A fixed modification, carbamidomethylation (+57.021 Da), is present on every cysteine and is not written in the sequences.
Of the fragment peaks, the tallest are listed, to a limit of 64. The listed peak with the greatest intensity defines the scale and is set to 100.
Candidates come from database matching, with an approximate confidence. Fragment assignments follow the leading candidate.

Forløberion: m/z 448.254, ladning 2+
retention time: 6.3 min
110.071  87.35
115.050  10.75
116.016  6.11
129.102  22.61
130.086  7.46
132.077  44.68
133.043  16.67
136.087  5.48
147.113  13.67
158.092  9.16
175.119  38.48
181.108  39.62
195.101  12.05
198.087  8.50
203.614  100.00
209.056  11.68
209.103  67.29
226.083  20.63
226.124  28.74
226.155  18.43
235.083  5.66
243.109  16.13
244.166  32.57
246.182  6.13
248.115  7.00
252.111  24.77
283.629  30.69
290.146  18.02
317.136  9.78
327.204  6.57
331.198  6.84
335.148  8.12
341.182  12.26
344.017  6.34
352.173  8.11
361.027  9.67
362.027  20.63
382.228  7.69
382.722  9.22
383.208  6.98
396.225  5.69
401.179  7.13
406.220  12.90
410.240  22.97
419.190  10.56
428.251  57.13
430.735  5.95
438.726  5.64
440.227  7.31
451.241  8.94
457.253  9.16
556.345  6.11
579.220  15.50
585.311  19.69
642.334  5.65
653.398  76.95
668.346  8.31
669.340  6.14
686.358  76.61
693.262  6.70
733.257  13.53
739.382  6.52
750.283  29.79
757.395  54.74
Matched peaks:
mz,ion
129.102,y1-H2O
130.086,y1-NH3
147.113,y1
226.083,b2-NH3
226.155,y2-H2O
243.109,b2
244.166,y2
327.204,y6 2+
331.198,y3
382.228,y7-H2O 2+
382.722,y7-NH3 2+
410.240,y4-H2O
428.251,y4
556.345,y5
653.398,y6
Peptide matches:
  NQPKPSPK [high, 99%]
Modified residues: none | Explained intensity: 25% | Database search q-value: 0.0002 | Protein: Alpha-2-macroglobulin receptor-associated protein (LRPAP1, P30533) | Protein positions: 40-47 | Organism: Homo sapiens | Observed mass: 894.493 Da | Residues the ladder does not order: N1-Q2

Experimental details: Material from Homo sapiens was analysed. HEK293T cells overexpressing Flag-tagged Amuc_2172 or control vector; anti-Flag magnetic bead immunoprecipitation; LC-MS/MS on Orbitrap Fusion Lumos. Sample conditions: strain: HEK293T; material: cells; genotype: overexpression of Flag-tagged Amuc_2172; treatment: bait: Flag-Amuc_2172; extract: anti-Flag immunoprecipitation. Digest: trypsin. Spectra were recorded on Orbitrap Fusion Lumos using HCD fragmentation.